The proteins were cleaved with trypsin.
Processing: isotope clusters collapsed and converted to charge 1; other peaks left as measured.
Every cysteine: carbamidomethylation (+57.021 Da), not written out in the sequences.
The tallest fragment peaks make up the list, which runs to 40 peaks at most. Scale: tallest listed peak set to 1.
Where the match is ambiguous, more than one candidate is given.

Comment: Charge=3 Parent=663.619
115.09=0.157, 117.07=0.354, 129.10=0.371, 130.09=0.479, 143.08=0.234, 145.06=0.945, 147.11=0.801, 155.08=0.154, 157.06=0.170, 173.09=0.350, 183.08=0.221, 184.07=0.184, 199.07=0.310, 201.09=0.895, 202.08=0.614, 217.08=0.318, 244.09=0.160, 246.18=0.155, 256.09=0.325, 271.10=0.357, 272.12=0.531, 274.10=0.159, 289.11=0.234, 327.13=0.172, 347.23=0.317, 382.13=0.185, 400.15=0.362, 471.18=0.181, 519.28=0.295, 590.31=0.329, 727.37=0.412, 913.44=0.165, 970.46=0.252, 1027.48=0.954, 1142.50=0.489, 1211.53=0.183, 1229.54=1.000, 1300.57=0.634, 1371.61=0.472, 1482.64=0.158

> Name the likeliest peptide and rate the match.
1. SGGSEAEAASDGGGEHAGDTVK	0.99

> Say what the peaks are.
115.09: internal AA-CO; 117.07: a2+; 129.10: y1-H2O+; 130.09: y1-NH3+; 143.08: internal AA; 145.06: b2+; 147.11: y1+; 173.09: internal EA-CO; 183.08: internal EA-H2O; 184.07: b3-H2O+; 199.07: internal SE-H2O; 201.09: internal EA; 202.08: b3+; 217.08: internal SE; 244.09: internal GGE; 246.18: y2+; 256.09: internal GSE-H2O; 271.10: b4-H2O+; 272.12: internal AEA; 274.10: internal GSE; 289.11: b4+; 347.23: y3+; 400.15: b5-H2O+; 471.18: b6-H2O+; 519.28: y5+; 590.31: y6+; 727.37: y7+; 913.44: y9+; 970.46: y10+; 1027.48: y11+; 1142.50: y12+; 1211.53: y13-H2O+; 1229.54: y13+; 1300.57: y14+; 1371.61: y15+; 1482.64: y16-H2O+

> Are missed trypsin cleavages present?
No.